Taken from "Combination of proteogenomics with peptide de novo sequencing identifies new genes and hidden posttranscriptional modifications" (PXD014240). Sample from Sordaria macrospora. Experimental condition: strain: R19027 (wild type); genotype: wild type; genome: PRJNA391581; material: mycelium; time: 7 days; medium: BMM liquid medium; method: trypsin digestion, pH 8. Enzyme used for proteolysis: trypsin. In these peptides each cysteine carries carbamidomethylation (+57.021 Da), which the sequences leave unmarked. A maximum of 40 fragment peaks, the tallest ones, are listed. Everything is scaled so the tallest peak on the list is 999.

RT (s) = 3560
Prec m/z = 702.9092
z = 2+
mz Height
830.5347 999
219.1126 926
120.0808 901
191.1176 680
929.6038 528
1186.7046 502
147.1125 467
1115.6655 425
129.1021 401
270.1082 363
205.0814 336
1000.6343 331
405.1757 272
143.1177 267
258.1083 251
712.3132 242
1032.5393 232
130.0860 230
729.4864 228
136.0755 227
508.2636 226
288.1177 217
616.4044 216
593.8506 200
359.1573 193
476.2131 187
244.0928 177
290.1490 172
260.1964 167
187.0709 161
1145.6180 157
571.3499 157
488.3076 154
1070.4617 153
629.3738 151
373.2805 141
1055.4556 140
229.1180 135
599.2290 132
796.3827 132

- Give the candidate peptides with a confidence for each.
  FAADAVTLKDIIK (99%)

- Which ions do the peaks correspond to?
  120.08 = imm. F | 129.10 = y1-H2O | 130.09 = y1-NH3 | 147.11 = y1 | 187.07 = internal AD | 191.12 = a2 | 219.11 = b2 | 229.12 = internal DI | 258.11 = internal AAD | 260.20 = y2 | 290.15 = b3 | 373.28 = y3 | 405.18 = b4 | 476.21 = b5 | 488.31 = y4 | 593.85 = y11²⁺ | 616.40 = y5 | 629.37 = y12²⁺ | 729.49 = y6 | 830.53 = y7 | 929.60 = y8 | 1000.63 = y9 | 1032.54 = b10 | 1115.67 = y10 | 1145.62 = b11 | 1186.70 = y11

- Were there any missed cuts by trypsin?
  1, namely after K9.

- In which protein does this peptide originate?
  Transaldolase (SMACR_05032, A0A8S9A325), residues 307 to 319.